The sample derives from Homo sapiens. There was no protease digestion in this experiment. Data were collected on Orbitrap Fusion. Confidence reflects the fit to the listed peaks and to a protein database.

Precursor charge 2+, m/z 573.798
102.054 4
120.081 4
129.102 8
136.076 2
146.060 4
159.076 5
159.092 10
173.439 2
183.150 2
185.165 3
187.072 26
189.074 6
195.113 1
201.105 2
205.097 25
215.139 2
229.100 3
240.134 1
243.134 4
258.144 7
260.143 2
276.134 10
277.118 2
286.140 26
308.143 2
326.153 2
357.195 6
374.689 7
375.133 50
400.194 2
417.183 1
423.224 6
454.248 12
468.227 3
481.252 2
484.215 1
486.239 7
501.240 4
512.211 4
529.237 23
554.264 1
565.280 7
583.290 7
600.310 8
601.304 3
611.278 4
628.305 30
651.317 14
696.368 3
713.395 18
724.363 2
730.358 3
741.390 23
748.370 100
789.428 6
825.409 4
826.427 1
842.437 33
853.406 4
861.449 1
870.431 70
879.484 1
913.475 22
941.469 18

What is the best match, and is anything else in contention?
#1 GEVIPPMKEF | 0.99

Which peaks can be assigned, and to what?
748.370 -> y(6); 286.140 -> b(3); 187.072 -> b(2); 651.317 -> y(5); 454.248 -> PPMK internal; 583.290 -> PPMKE internal; 486.239 -> PMKE internal; 565.280 -> precursor-NH3(2+); 374.689 -> y(6)(2+); 258.144 -> a(3); 357.195 -> PMK internal; 423.224 -> y(3); 159.076 -> a(2); 102.054 -> Imm-E; 120.081 -> Imm-F; 730.358 -> y(6)-H2O; 326.153 -> PPM internal; 277.118 -> y(2)-H2O; 724.363 -> b(7); 861.449 -> y(7); 554.264 -> y(4)
Likely co-fragmented peptide: RENEVLEAW (2+), giving 205.097 -> y(1); 276.134 -> y(2); 400.194 -> b(3); 529.237 -> b(4); 628.305 -> b(5); 741.390 -> b(6); 870.431 -> b(7); 941.469 -> b(8)